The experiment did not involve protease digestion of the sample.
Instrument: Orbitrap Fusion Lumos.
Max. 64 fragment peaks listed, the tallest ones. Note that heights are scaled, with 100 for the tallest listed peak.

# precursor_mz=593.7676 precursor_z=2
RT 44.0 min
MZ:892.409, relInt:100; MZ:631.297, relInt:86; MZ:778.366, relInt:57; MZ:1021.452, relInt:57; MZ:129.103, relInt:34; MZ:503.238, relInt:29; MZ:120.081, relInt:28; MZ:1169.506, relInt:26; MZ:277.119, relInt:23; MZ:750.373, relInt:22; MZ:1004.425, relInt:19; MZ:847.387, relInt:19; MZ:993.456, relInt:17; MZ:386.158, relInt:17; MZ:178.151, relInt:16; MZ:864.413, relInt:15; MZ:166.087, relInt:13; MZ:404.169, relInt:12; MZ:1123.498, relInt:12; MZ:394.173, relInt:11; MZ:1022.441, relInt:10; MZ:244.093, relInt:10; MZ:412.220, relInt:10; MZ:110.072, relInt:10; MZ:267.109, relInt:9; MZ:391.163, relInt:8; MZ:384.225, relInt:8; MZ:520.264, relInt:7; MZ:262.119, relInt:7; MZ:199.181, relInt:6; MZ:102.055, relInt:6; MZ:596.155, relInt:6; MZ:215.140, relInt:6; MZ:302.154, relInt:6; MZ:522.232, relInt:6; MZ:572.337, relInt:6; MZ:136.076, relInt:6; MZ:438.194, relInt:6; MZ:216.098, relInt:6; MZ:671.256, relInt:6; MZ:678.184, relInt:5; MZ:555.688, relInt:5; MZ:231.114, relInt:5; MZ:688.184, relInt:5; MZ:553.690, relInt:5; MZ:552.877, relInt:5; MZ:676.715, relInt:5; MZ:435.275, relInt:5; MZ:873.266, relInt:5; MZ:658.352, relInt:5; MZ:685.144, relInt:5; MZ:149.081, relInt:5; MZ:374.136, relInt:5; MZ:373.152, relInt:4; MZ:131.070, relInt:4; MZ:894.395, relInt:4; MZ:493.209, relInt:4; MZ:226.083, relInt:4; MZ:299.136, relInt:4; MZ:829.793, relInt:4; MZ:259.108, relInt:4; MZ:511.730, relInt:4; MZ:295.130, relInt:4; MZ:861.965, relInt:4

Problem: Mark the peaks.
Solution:
Imm-E 102.06
Imm-H 110.07
Imm-F 120.08
y1 166.09
int NE-CO 216.10
int NE-H2O 226.08
int NE 244.09
int FN 262.12
b2 267.11
y2-H2O 277.12
y2 295.13
b3-H2O 386.16
y3-H2O 391.16
b3 404.17
b7-NH3 2+ 438.19
b4 503.24
b5 631.30
a6 750.37
b6 778.37
a7 864.41
b7 892.41
a8 993.46
b8-NH3 1004.43
b8 1021.45

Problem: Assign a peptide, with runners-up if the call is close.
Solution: HEHVQFNEF - confident, 99%

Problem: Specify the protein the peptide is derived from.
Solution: Ubiquitin carboxyl-terminal hydrolase 30 (USP30, Q70CQ3), residues 340 to 348.

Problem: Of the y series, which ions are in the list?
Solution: y1 and y2.

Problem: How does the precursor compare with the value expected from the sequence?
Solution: With a calculated m/z of 593.7674, the error comes to +0.3 ppm.